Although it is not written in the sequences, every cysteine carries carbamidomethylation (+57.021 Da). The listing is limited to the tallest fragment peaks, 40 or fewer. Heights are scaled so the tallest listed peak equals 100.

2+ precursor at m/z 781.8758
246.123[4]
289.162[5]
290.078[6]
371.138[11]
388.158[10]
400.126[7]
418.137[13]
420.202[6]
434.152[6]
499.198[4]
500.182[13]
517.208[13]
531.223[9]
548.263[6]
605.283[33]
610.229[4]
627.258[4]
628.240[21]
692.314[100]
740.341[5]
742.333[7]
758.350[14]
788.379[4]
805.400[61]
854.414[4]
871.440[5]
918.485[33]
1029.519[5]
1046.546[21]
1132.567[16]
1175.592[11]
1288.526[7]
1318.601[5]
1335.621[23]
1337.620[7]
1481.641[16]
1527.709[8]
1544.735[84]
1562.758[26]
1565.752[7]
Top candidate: QVCEQLISGQMNR
Confidence: 99%
Modified residues: only the fixed ones; Chemical formula: C62H107N21O22S2; Calculated mass: 1561.7341 Da; Precursor mass error: +1.9 ppm; Intensity explained: 68%; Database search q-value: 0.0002; Protein's organism: Homo sapiens; Measured neutral mass: 1561.737 Da; Residues the ladder does not order: Q1-V2, N12-R13
What each peak is: y6 692.314 | y7 805.400 | y8 918.485 | y5 605.283 | y11 1335.621 | y9 1046.546 | b5-NH3 628.240 | b6 758.350 | int(CEQ) 418.137 | b4-NH3 500.182 | b4 517.208 | b3-NH3 371.138 | y10 1175.592 | int(CEQL) 531.223 | int(CEQ-H2O) 400.126 | y3 420.202 | y4 548.263 | b7 871.440 | y11-NH3 1318.601 | y2 289.162 | b6-H2O 740.341 | y9-NH3 1029.519 | y7-NH3 788.379 | b4-H2O 499.198 | b5-H2O 627.258 | b7-NH3 854.414

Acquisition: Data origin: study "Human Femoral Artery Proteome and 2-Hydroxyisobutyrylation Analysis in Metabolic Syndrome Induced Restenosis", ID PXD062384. The sample material stems from Homo sapiens. Peptides were generated by digestion with trypsin. Spectra were acquired on timsTOF Pro. The peak lists were processed by MaxQuant, which moves fragments of known charge to their 1+ m/z.